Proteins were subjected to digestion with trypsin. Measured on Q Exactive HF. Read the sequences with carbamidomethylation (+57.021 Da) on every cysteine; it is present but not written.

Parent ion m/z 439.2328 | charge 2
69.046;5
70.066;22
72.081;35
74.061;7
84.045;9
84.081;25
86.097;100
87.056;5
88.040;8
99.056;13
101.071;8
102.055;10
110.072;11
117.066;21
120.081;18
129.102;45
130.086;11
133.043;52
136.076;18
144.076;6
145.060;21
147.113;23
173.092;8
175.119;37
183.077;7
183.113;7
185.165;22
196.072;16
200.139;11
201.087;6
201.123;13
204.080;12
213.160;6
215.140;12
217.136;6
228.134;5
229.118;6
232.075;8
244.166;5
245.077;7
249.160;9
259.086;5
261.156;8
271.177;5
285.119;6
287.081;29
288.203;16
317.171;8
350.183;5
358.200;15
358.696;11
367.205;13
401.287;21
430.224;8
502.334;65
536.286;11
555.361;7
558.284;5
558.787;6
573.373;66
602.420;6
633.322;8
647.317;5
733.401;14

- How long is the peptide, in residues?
  It contains 8 residues.

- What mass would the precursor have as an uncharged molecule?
  876.451 Da, the result of (m/z minus 1.00728) times 2.

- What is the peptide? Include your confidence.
  GSCATLLR
Est. probability: 99%

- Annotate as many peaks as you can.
  175.119 = y1+; 288.203 = y2+; 401.287 = y3+; 502.334 = y4+; 573.373 = y5+; 733.401 = y6+; 367.205 = y6++; 145.060 = b2+; 271.177 = y2-NH3+; 555.361 = y5-H2O+; 358.200 = y6-H2O++; 287.081 = b3-H2O+; 117.066 = a2+; 430.224 = precursor-H2O++; 173.092 = internal AT; 204.080 = internal CA-CO; 215.140 = internal TL; 232.075 = internal CA; 74.061 = immonium T; 86.097 = immonium L/I; 133.043 = immonium C(cam)